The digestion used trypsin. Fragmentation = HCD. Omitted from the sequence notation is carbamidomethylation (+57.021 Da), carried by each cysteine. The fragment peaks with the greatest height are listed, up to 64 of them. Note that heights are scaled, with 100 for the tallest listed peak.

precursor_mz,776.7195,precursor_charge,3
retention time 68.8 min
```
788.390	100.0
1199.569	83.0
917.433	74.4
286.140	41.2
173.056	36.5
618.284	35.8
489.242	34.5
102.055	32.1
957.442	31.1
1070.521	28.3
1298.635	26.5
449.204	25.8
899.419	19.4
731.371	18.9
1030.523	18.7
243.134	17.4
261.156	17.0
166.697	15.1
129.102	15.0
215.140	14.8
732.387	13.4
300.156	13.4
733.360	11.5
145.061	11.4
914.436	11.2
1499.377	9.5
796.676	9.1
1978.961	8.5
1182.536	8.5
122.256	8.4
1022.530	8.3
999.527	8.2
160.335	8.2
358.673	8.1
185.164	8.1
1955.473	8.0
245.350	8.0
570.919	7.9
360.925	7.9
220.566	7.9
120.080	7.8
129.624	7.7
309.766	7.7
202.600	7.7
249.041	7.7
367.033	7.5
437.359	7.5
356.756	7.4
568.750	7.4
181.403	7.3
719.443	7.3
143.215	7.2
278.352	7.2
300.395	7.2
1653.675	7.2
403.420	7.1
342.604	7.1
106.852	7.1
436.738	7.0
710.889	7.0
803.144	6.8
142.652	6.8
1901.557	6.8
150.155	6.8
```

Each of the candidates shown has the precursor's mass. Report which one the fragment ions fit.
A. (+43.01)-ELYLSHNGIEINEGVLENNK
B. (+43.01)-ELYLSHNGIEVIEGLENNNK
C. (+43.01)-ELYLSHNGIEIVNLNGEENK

(B)

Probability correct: 99%
Peak assignments: 102.055 imm(E) | 129.102 y1-H2O | 145.061 a1 | 173.056 b1 | 215.140 int(IE-CO) | 243.134 int(IE) | 261.156 y2 | 286.140 b2 | 300.156 int(GIE) | 449.204 b3 | 489.242 y4 | 618.284 y5 | 731.371 y6 | 788.390 y7 | 899.419 y8-H2O | 917.433 y8 | 957.442 b8 | 1030.523 y9 | 1070.521 b9 | 1182.536 b10-NH3 | 1199.569 b10 | 1298.635 b11